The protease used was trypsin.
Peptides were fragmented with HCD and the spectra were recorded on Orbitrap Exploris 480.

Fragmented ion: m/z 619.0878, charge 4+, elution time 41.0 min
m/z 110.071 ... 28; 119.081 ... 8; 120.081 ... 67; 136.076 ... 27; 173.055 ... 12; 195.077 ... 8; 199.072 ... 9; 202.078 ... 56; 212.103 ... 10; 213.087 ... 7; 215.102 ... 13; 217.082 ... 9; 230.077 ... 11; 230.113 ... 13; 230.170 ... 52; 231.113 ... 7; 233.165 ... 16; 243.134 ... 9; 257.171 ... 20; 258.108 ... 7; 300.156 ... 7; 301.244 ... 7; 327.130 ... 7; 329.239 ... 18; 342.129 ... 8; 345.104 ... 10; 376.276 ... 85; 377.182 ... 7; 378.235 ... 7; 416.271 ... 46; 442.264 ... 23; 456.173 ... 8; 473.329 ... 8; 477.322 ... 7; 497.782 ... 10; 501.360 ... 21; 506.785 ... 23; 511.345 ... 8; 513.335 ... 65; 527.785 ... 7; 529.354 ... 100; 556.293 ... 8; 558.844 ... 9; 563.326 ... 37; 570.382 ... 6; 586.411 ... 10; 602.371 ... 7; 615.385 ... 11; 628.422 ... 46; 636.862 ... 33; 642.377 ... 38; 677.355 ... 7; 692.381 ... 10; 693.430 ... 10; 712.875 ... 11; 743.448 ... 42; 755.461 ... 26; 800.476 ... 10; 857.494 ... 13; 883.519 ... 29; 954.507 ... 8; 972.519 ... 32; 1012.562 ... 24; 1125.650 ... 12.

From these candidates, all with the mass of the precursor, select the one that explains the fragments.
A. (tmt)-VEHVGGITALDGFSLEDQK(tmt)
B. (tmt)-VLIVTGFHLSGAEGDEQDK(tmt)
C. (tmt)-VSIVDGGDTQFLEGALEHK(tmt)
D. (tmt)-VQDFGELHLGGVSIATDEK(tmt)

C; (tmt)-VSIVDGGDTQFLEGALEHK(tmt).

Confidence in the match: 0.99
Marked peaks: 110.07 is H immonium, 120.08 is F immonium, 173.06 is internal-DG, 199.07 is internal-DT-H2O, 212.10 is internal-TQ-H2O, 215.10 is internal-VD, 217.08 is internal-DT, 230.08 is internal-DGG, 230.11 is internal-TQ, 230.17 is cleaved tag, 243.13 is internal-LE, 257.17 is y2++, 258.11 is internal-EGA, 300.16 is internal-LEG, 301.24 is a1, 329.24 is b1, 345.10 is internal-DGGD, 376.28 is y1, 377.18 is internal-TQF, 378.24 is y4++, 416.27 is b2, 442.26 is y6++, 497.78 is y7-H2O++, 501.36 is a3, 506.79 is y7++, 511.35 is b3-H2O, 513.34 is y2, 529.35 is b3, 563.33 is y8++, 628.42 is b4, 636.86 is y9++, 642.38 is y3, 692.38 is y10-NH3++, 743.45 is b5, 755.46 is y4, 800.48 is b6, 857.49 is b7, 883.52 is y6, 954.51 is b8-H2O, 972.52 is b8, 1012.56 is y7, 1125.65 is y8